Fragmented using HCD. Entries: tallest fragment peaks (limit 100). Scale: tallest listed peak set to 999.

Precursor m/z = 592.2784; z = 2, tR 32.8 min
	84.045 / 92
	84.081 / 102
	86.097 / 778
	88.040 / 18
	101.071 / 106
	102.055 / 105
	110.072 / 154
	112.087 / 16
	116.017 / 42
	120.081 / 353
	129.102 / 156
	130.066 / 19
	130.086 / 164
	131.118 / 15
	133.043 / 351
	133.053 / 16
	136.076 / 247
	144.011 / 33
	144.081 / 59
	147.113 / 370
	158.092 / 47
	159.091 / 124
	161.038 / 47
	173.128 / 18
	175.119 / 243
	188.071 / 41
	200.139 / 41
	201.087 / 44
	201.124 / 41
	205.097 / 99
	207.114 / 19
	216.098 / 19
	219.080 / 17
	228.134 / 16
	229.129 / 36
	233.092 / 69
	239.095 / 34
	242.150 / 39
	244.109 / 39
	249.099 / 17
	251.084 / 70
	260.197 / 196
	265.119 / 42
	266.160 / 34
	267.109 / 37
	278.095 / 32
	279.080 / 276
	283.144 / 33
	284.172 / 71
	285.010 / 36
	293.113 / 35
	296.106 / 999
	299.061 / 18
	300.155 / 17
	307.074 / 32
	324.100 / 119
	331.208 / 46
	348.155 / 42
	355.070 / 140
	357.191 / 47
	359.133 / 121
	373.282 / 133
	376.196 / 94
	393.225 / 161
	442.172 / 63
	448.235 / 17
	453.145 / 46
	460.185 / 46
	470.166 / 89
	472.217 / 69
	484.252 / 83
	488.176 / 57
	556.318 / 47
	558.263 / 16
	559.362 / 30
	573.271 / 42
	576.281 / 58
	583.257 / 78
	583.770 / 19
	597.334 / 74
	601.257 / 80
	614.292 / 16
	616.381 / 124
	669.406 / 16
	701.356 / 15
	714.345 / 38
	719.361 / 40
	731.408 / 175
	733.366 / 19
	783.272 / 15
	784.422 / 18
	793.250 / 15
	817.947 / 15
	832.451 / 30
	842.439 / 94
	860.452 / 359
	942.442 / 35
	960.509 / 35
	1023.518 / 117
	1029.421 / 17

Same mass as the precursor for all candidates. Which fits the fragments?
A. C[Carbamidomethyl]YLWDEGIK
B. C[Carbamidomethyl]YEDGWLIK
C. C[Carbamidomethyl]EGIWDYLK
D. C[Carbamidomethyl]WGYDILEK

B = C[Carbamidomethyl]YEDGWLIK.

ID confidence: 99%
Matched peaks: {"y1": 147.11, "y2": 260.20, "y3": 373.28, "y4": 559.36, "y5": 616.38, "y6": 731.41, "y7": 860.45, "y8": 1023.52, "b2": 324.10, "b3": 453.15, "y1-H2O": 129.10, "y1-NH3": 130.09, "y7-H2O": 842.44, "a1": 133.04, "a2": 296.11, "precursor-NH3++": 583.77, "internal GW": 244.11, "internal YE-CO": 265.12, "internal YE": 293.11, "internal GWL": 357.19, "internal DGW": 359.13, "internal DGWL": 472.22, "internal EDGW": 488.18, "immonium E-H2O": 84.05, "immonium K-NH3": 84.08, "immonium L/I": 86.10, "immonium D": 88.04, "immonium E": 102.06, "immonium Y": 136.08, "immonium W": 159.09}